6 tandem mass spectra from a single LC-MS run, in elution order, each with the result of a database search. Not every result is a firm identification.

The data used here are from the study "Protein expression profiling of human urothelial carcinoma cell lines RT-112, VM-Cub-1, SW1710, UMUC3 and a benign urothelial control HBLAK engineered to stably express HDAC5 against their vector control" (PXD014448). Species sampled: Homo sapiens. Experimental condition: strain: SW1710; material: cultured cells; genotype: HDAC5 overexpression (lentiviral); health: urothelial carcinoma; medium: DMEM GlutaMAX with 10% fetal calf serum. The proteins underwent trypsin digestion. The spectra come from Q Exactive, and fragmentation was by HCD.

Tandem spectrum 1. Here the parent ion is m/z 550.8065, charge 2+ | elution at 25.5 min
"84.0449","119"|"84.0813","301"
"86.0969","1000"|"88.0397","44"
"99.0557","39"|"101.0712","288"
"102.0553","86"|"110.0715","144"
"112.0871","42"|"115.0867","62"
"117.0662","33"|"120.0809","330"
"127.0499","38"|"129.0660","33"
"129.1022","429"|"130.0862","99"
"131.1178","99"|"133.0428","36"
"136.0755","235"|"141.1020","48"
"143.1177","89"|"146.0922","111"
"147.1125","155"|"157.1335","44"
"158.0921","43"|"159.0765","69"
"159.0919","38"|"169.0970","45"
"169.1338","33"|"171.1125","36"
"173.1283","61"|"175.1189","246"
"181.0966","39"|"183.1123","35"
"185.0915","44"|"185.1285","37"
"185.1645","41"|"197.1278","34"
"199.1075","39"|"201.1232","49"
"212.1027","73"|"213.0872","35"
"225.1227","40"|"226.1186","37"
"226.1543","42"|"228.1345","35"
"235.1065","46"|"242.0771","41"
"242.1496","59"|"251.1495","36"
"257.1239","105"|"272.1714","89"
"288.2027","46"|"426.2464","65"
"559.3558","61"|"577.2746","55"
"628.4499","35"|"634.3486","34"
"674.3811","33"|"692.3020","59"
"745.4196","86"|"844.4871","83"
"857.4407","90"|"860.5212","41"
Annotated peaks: y1 = 175.1189, y5 = 559.3558, y6 = 674.3811, y7 = 745.4196, y8 = 844.4871, b1 = 129.0660, b2 = 257.1239, y1-NH3 = 158.0921, a1 = 101.0712, Imm-Q-NH3 = 84.0449, Imm-D = 88.0397, Imm-R-NH3 = 112.0871
Candidate peptides: {"[Carbamidomethyl]-AQVADVVVSR": 0.75}

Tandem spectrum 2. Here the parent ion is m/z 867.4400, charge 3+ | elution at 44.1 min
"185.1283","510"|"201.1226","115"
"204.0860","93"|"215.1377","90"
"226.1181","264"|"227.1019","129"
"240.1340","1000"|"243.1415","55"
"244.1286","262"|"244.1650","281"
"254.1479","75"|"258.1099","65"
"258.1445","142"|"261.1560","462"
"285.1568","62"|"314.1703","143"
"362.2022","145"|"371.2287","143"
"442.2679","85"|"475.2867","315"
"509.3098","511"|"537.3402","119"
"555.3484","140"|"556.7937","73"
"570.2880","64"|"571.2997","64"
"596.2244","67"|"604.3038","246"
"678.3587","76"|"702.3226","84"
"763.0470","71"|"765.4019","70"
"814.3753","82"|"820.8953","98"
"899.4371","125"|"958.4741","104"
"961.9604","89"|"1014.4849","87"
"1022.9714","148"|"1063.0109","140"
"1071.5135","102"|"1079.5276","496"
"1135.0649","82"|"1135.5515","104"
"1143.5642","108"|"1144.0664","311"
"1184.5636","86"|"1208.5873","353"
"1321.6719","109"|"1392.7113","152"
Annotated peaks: y2 = 261.1560, y3 = 362.2022, y4 = 475.2867, y10 = 1208.5873, y11 = 1321.6719, y12 = 1392.7113, y17²⁺ = 1022.9714, y18²⁺ = 1079.5276, y19²⁺ = 1143.5642, b2 = 185.1283, b3 = 314.1703, b4 = 442.2679, b5 = 555.3484, b10²⁺ = 604.3038, b18²⁺ = 1063.0109, y2-NH3 = 244.1286, y6-NH3 = 702.3226, y14-NH3²⁺ = 820.8953, y19-NH3²⁺ = 1135.0649, b5-H2O = 537.3402, internal-LT = 215.1377, internal-EK-H2O = 240.1340, internal-EQ = 258.1099, internal-EK = 258.1445, internal-IEK = 371.2287, y19²⁺ 13C = 1144.0664
Candidate peptides: {"AIEKLEEEQHALFARDEDLTNK at M+1": 0.99}
Share of listed intensity explained: 68%

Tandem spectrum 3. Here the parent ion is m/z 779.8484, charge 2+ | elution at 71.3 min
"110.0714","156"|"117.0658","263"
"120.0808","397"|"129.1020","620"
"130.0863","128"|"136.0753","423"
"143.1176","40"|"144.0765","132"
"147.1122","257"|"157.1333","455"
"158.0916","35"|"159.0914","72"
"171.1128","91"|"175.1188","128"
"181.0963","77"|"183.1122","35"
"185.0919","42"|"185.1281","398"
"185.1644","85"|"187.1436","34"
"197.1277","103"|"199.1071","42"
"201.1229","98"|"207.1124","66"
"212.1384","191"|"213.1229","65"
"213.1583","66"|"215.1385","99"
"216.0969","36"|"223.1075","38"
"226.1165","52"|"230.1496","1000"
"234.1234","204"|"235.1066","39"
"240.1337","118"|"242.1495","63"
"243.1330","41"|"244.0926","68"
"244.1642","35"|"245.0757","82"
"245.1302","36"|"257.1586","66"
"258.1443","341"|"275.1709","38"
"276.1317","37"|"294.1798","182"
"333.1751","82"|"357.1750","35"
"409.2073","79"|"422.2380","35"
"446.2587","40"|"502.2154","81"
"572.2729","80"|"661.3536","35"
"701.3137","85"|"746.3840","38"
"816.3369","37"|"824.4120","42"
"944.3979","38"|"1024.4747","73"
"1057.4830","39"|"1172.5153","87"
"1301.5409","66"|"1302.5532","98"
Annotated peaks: y1 = 147.1122, y2 = 294.1798, y3 = 409.2073, y4 = 572.2729, y5 = 701.3137, y6 = 816.3369, y7 = 944.3979, y8 = 1057.4830, y9 = 1172.5153, y10 = 1301.5409, b2 = 258.1443, b4 = 502.2154, y1-H2O = 129.1020, y1-NH3 = 130.0863, b2-H2O = 240.1337, a1 = 117.0658, a2 = 230.1496, internal-LE-CO = 215.1385, internal-QD-CO = 216.0969, internal-LQ = 242.1495, internal-LE = 243.1330, internal-QD = 244.0926, internal-ED = 245.0757, internal-DLQ = 357.1750, Imm-F = 120.0808, Imm-Y = 136.0753, y10 13C = 1302.5532
Candidate peptides: {"[Carbamidomethyl]-SLEDLQDEYDFK": 0.70}

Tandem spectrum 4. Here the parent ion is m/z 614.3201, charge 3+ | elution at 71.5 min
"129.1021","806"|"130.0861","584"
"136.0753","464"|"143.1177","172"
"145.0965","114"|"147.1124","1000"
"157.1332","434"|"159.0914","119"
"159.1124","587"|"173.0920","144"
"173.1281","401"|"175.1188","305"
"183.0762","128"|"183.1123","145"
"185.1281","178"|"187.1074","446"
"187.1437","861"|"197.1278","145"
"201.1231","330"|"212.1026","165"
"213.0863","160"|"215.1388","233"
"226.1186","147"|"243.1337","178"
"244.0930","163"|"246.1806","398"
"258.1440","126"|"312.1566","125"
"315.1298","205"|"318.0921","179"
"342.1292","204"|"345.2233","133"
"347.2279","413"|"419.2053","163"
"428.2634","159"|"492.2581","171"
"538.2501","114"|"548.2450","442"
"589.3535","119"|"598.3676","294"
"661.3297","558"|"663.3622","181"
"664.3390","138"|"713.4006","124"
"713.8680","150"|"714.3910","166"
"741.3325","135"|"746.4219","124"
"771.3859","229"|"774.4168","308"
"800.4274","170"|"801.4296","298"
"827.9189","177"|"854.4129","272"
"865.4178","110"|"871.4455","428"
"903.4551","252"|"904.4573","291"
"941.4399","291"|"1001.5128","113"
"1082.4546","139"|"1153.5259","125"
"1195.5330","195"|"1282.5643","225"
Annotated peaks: y1 = 147.1124, y2 = 246.1806, y3 = 347.2279, y5 = 589.3535, y7 = 801.4296, y11²⁺ = 664.3390, y12²⁺ = 713.8680, y13²⁺ = 771.3859, y14²⁺ = 827.9189, y15²⁺ = 871.4455, b2 = 187.1074, y1-H2O = 129.1021, y1-NH3 = 130.0861, a2 = 159.1124, internal-PDE = 342.1292
Candidate peptides: {"VSLDVNH[Carbamidomethyl]FAPDELTVK": 0.75}

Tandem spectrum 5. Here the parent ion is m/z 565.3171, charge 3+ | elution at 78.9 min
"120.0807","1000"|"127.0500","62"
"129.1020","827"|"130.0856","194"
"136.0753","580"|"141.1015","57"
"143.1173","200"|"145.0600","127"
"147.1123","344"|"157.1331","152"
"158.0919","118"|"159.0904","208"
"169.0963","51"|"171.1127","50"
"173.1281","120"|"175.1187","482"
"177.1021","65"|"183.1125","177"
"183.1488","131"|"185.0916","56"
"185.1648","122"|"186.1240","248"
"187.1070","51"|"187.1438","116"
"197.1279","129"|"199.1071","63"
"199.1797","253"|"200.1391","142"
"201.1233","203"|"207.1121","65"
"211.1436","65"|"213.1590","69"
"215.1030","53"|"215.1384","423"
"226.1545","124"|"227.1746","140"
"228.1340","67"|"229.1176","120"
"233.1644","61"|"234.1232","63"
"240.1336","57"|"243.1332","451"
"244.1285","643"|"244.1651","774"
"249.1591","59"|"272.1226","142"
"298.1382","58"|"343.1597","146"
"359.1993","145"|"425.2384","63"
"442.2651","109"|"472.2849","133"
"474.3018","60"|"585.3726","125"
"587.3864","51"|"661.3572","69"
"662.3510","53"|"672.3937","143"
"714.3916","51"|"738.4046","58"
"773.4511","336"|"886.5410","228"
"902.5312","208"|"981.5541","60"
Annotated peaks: y1 = 147.1123, y2 = 244.1651, y9 = 981.5541, b2 = 272.1226, b3 = 343.1597, y1-H2O = 129.1020, y1-NH3 = 130.0856, y2-H2O = 226.1545, a1 = 145.0600, a2 = 244.1285, internal-PLVD = 425.2384, internal-AIKE = 442.2651
Candidate peptides: {"[Carbamidomethyl]-DVAIKEPLVDVVDPK": 0.40}

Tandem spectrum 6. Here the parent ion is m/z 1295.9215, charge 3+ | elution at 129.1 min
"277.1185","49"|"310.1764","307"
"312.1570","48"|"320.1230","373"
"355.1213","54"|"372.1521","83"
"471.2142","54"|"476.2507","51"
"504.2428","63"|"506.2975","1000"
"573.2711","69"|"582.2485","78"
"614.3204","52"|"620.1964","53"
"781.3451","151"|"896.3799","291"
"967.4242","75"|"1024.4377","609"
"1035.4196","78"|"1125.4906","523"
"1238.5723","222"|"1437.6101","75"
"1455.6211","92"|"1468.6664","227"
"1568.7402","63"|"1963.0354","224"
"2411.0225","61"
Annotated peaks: y2 = 310.1764, y4 = 506.2975, y6 = 781.3451, y7 = 896.3799, y8 = 967.4242, y9 = 1024.4377, y10 = 1125.4906, y11 = 1238.5723, y13 = 1468.6664, b3 = 320.1230, b5 = 504.2428, b14 = 1455.6211, b6-H2O = 573.2711, b14-H2O = 1437.6101, a5 = 476.2507, internal-DPV = 312.1570, internal-QQD = 372.1521
Candidate peptides: {"DGFIASQGDGSC[Carbamidomethyl]FIVQQDLDYVTELTGADC[Carbamidomethyl]DPVYK at M+2": 0.85}
Share of listed intensity explained: 85%